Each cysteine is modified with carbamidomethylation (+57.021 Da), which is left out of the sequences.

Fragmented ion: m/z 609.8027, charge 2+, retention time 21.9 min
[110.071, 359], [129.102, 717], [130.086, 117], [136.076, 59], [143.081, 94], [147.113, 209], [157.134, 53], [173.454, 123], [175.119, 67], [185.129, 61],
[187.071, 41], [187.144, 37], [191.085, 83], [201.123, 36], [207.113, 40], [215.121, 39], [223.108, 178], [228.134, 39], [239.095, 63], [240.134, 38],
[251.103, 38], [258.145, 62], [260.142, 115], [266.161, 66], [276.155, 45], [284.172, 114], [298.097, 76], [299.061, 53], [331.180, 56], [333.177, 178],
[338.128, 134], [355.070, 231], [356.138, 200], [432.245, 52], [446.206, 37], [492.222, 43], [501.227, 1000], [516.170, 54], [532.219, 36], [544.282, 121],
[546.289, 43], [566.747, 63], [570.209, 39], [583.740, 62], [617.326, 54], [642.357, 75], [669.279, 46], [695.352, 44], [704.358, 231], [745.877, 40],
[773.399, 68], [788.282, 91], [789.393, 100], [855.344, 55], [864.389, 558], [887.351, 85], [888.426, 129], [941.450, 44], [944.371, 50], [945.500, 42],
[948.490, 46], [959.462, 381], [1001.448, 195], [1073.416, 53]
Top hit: MKADMSASIHK
Certainty: 0.99
Other contenders: none
PTMs: none; Chemical formula: C50H87N15O16S2; Calculated mass: 1217.5897 Da; Precursor mass error: +1.0 ppm; Explained intensity: 34%; Source protein: Oxidoreductase, YkgE/YkgF-like (SMUL_1318, A0AA86ALB8); Measured neutral mass: 1217.591 Da; Residues the ladder does not order: S6-I9
Peak assignments: 147.113 [y1] | 284.172 [y2] | 642.357 [y6] | 773.399 [y7] | 888.426 [y8] | 959.462 [y9] | 544.282 [y10^2+] | 260.142 [b2] | 331.180 [b3] | 446.206 [b4] | 129.102 [y1-18] | 130.086 [y1-17] | 266.161 [y2-18] | 941.450 [y9-18] | 110.071 [H immonium]

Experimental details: The study's record names Sulfurospirillum multivorans and Sulfurospirillum cavolei NBRC 109482. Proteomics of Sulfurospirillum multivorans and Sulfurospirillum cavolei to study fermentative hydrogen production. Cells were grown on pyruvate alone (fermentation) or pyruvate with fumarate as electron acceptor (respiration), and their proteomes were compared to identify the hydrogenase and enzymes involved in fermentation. Sample details: material: cells; extract: crude extract, short SDS gel cleanup. Digestion was done with trypsin. The spectra come from Orbitrap Fusion, and fragmentation was by HCD.